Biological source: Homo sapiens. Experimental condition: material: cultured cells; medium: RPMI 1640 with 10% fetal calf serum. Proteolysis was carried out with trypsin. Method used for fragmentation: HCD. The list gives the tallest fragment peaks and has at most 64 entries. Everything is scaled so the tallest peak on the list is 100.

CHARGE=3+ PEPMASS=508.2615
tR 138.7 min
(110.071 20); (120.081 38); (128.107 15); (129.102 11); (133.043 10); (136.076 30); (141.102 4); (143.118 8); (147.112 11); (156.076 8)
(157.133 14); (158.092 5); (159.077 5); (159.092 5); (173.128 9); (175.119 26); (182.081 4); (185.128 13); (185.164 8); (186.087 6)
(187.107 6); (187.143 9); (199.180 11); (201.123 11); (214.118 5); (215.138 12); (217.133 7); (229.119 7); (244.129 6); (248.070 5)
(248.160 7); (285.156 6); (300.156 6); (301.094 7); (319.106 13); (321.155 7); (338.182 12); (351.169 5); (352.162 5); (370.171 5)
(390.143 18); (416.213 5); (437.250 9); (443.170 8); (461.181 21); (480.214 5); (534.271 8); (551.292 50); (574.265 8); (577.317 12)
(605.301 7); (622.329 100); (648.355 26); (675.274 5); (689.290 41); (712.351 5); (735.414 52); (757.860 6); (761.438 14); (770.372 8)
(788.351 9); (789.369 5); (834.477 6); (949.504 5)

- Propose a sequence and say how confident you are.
  C(+57.02)SAAALDVLANVYR
Reliability: firm, 99%

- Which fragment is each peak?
  175.12	y(1)
338.18	y(2)
437.25	y(3)
551.29	y(4)
622.33	y(5)
735.41	y(6)
834.48	y(7)
949.50	y(8)
248.07	b(2)
319.11	b(3)
390.14	b(4)
461.18	b(5)
574.27	b(6)
689.29	b(7)
788.35	b(8)
158.09	y(1)-NH3
321.16	y(2)-NH3
534.27	y(4)-NH3
605.30	y(5)-NH3
301.09	b(3)-H2O
443.17	b(5)-H2O
133.04	a(1)
157.13	int(AL-CO)
159.08	int(SA)
185.13	int(AL)
186.09	int(AN)
201.12	int(LD-CO)
214.12	int(NV)
229.12	int(LD)
285.16	int(ANV)
300.16	int(ALD)
136.08	imm Y

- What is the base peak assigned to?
  Ion y(5) is the peak at m/z 622.329: the last 5 residues (ANVYR), charge 1+.

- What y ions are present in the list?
  y1, y2, y3, y4, y5, y6, y7 and y8.

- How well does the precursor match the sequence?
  +1.1 ppm, based on a calculated m/z of 508.2609.

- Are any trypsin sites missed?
  No, none.